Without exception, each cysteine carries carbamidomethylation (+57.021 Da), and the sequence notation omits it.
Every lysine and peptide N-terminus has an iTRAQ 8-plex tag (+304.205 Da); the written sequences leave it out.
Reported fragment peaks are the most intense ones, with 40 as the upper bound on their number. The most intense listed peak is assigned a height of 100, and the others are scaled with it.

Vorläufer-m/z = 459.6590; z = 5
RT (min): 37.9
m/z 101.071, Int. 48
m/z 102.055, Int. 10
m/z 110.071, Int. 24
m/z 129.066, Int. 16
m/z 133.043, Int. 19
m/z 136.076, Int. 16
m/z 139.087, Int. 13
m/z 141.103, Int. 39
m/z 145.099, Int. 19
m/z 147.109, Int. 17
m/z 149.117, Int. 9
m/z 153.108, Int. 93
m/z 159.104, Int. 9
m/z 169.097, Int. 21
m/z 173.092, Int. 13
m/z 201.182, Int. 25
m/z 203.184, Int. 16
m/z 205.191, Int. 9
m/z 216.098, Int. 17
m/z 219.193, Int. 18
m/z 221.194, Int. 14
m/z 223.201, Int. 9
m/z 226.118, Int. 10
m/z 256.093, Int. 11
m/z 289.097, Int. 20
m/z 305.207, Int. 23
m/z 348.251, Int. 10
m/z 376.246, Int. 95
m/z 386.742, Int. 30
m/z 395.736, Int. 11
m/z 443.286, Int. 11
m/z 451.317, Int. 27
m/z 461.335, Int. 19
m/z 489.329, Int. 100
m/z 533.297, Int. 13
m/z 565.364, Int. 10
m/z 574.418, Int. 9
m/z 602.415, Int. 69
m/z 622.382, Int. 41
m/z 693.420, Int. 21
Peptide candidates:
* ALLVTASQCQQPAGNK	0.99
Modifications: only the fixed ones
Intensity explained: 61%
Bond coverage: 8 of 15
Residues the ladder does not order: V4-Q11
Explained peaks: imm Q (101.071) | int. AG (129.066) | imm C(cam) (133.043) | int. PA-CO (141.103) | int. PA (169.097) | int. TA (173.092) | int. SQ (216.098) | int. QP (226.118) | int. QC (289.097) | a1 (348.251) | b1 (376.246) | y5++ (395.736) | y1 (451.317) | a2 (461.335) | b2 (489.329) | y2 (565.364) | a3 (574.418) | b3 (602.415) | y3 (622.382) | y4 (693.420)

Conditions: The sample was prepared from Capra hircus. Recorded for this sample: strain: Anhui white goat; material: ovary; itraq mix: prepubertal and pubertal ovaries. The proteins were cleaved with trypsin. The peptides were measured on Q Exactive HF.